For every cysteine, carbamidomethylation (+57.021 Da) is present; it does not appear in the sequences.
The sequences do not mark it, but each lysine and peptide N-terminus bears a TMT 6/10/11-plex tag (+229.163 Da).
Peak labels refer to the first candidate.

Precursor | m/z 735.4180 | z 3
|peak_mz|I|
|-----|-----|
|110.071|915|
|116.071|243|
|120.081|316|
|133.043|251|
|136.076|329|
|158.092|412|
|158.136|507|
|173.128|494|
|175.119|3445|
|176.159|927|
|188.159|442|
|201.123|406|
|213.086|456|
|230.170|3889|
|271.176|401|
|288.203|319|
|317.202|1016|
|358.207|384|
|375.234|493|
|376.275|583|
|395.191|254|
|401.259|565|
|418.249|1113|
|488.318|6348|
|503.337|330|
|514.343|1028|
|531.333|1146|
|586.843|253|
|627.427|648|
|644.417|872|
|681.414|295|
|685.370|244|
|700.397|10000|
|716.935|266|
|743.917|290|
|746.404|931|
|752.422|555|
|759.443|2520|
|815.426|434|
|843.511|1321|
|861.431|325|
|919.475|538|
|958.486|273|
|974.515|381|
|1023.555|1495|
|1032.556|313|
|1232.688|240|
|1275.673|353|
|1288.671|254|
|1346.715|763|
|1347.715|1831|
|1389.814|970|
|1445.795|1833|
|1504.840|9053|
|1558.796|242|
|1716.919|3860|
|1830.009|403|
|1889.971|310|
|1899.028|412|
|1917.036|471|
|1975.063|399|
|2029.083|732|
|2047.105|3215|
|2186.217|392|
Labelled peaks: 133.043 imm. C(cam) | 158.092 y1-17 | 173.128 IS-28 internal | 175.119 y1 | 201.123 IS internal | 213.086 DP internal | 230.170 cleaved tag | 271.176 y2-17 | 288.203 y2 | 317.202 b1 | 358.207 y3-17 | 375.234 y3 | 418.249 b2 | 488.318 y4 | 503.337 a3 | 531.333 b3 | 586.843 y8(2+) | 644.417 b4 | 685.370 KDPD internal | 700.397 y6 | 743.917 b9-18(2+) | 746.404 DCLK internal | 759.443 b5 | 815.426 y7 | 919.475 b6 | 1032.556 b7 | 1389.814 b8 | 1445.795 y10 | 1504.840 b9 | 1716.919 b11 | 1830.009 b12 | 1899.028 b13-18 | 1917.036 b13
Likeliest peptide: STILDCLKDPDISIR
P(correct): 99%
Next best: none found
Modified residues: only the fixed ones
Chemical formula: C90[13C]8H168N22[15N]2O30S
Share of listed intensity explained: 73%
Bonds covered: 13 of 14
Protein match: Clathrin/coatomer adaptor adaptin-like N-terminal domain-containing protein (NEMVEDRAFT_v1g102295, A7S2T7)
Residues: 348-362
Protein's organism: Nematostella vectensis

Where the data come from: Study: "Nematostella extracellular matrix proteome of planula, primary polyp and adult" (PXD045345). The sample originates from Nematostella vectensis. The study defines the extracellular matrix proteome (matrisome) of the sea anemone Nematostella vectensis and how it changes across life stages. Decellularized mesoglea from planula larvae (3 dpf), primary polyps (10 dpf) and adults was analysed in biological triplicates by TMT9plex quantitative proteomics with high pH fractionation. Recorded for this sample: material: decellularized mesoglea (extracellular matrix). Proteins were subjected to digestion with trypsin. MS/MS acquired on Q Exactive.